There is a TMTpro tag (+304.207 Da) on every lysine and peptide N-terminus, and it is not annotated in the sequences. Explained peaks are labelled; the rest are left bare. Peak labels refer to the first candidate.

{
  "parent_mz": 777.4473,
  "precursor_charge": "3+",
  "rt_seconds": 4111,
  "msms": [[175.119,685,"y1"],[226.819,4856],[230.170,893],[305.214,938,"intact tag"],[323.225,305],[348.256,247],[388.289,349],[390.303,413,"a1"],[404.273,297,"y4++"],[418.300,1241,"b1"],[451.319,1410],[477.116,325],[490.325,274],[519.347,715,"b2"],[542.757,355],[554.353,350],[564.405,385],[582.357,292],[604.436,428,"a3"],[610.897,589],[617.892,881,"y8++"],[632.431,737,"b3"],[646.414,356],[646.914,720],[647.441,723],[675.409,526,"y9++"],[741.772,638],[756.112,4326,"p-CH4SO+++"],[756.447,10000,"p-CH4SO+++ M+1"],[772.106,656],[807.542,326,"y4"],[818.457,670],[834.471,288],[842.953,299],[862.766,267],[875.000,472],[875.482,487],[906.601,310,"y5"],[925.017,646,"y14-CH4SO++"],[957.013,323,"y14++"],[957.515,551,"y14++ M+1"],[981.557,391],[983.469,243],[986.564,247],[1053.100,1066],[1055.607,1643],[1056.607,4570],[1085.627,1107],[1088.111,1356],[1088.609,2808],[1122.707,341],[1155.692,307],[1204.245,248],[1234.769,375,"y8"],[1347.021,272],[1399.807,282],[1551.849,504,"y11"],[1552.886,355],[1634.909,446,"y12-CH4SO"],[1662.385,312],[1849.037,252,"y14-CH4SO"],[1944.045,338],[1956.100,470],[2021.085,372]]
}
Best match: LTLM[Oxidation]SDDLTNVTVKR 0.90
Modified residues: oxidation on M4 | Elemental formula: C88[13C]14H178N22[15N]4O32S | Precursor error: +1.2 ppm | Bonds covered: 9 of 14

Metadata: Proteins were digested with trypsin. Spectrometer: Orbitrap Fusion Lumos.